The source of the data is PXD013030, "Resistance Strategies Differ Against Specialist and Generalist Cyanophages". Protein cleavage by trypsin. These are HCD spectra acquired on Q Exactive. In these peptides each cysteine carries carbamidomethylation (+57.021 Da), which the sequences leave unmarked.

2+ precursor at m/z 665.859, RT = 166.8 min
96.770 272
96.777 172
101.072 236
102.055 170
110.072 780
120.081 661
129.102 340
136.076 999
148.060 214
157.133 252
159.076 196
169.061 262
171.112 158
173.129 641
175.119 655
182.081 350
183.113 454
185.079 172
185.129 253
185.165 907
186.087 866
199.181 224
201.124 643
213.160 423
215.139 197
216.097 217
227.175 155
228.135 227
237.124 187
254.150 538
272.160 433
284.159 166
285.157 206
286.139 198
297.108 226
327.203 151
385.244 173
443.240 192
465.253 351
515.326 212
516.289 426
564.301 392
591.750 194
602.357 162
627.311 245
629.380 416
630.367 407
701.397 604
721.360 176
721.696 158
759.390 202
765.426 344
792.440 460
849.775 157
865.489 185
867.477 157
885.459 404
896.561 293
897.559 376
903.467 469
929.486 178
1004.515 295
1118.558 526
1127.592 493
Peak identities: y1 at 175.119, y4 at 515.326, y6 at 701.397, y7 at 903.467, y8 at 1004.515, y9 at 1118.558, b2 at 213.160, b3 at 327.203, y7-H2O at 885.459, a2 at 185.165
Proposed peptide: VLNTW[Oxidation]ADILNR - 0.45 or VINTW[Oxidation]ADIINR - 0.45